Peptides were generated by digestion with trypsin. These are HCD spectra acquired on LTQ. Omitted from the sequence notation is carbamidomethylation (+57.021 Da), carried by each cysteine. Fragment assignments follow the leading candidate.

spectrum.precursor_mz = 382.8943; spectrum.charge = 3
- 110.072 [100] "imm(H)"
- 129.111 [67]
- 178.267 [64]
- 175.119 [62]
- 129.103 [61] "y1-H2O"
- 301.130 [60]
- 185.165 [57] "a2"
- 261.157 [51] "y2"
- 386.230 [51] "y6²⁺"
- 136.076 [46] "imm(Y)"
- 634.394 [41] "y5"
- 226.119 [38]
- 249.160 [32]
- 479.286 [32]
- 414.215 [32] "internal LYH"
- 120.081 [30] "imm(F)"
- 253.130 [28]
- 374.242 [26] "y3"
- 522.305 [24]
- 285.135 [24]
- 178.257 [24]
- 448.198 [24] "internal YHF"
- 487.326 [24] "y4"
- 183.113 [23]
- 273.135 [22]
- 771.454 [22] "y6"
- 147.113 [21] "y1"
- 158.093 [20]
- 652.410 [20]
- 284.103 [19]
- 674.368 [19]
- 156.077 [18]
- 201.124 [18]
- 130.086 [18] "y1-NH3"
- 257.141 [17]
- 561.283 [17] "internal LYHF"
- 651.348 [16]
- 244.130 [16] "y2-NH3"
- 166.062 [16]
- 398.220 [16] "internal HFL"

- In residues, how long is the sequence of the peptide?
  Its length is 9 residues.

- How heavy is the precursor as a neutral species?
  By the relation M = (m/z − 1.00728) × 3, M is 1145.661 Da.

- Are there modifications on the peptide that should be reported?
  No.

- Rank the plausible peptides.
  1. VLYHFLLNK	0.99

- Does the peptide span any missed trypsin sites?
  The peptide contains none.

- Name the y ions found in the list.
  y1, y2, y3, y4, y5 and y6.

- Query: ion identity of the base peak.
  The identity of the m/z 110.072 peak is imm(H): the immonium ion of histidine.

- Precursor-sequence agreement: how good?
  From the calculated m/z, 382.8938, an error of +1.2 ppm follows.